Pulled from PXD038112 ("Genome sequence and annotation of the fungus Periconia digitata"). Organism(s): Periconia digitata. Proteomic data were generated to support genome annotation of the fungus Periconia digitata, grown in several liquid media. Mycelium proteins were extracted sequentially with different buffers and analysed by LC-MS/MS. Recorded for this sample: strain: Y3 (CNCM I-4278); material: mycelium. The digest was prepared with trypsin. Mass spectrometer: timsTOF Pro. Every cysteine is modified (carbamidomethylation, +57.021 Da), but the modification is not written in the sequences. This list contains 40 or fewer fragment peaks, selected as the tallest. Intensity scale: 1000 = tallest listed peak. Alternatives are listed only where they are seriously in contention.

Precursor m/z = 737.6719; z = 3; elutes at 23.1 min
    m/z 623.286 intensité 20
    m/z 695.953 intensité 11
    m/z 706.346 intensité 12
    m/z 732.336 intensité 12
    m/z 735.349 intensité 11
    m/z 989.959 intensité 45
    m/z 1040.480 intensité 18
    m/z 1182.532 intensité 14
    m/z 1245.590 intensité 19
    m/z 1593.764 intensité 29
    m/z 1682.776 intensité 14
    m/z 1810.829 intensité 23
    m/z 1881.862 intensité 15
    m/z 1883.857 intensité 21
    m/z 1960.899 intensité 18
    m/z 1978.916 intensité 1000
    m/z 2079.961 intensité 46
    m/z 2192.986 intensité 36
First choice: MTPAEEGLHPTSYPWEHTK
How sure: 90%
Alternatives: -
Modified residues: none; Chemical formula: C99H143N25O31S; Bond coverage: 5 of 18; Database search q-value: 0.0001; From protein: quinol--cytochrome-c reductase (PDIGIT_LOCUS14914, A0A9W4UUI3); Residues: 74-92; Peptide ends: one end was not made by the enzyme; Stretches of unproven order: E5-H9, P10-K19
Ions assigned:
| m/z | ion |
|---|---|
| 1978.916 | y17 |
| 2079.961 | y18 |
| 989.959 | y17^2 |
| 1810.829 | y15 |
| 623.286 | y10^2 |
| 1245.590 | y10 |
| 1040.480 | y18^2 |
| 1960.899 | y17-H2O |
| 1881.862 | y16 |